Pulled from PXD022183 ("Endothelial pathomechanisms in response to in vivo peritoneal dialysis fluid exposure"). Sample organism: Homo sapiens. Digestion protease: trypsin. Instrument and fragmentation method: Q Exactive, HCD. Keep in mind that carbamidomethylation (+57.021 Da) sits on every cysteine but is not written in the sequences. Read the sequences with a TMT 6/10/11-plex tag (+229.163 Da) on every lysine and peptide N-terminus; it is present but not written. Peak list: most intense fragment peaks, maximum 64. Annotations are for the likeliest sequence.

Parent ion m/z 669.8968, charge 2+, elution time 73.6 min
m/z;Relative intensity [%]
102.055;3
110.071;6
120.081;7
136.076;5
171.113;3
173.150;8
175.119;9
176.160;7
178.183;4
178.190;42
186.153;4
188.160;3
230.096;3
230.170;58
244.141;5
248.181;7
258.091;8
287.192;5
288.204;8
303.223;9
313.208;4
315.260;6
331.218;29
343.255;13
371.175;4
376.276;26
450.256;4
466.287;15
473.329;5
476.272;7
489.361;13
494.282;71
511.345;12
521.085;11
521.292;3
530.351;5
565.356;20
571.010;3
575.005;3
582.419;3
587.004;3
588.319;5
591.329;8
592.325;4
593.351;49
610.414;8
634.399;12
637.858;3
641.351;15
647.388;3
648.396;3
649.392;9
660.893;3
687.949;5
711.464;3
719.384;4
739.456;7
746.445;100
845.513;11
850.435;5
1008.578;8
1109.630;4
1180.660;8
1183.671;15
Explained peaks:
| m/z | ion |
|---|---|
| 136.076 | Y immonium |
| 230.096 | int PC-28 |
| 230.170 | intact tag |
| 258.091 | int PC |
| 303.223 | a1 |
| 331.218 | b1 |
| 371.175 | int PCL |
| 376.276 | y1 |
| 466.287 | a2 |
| 476.272 | b2-18 |
| 489.361 | y2 |
| 494.282 | b2 |
| 565.356 | a3 |
| 593.351 | b3 |
| 649.392 | y3 |
| 660.893 | parent-18^2 |
| 746.445 | y4 |
| 845.513 | y5 |
| 850.435 | b5 |
| 1008.578 | y6 |
Possible peptides: {"TYVPCLK": 0.99}
Theoretical neutral mass: 1337.7783 Da | Matched intensity: 60% | Source protein: Large ribosomal subunit protein uL24m (MRPL24, Q96A35) | Protein's organism: Homo sapiens | Observed mass: 1337.779 Da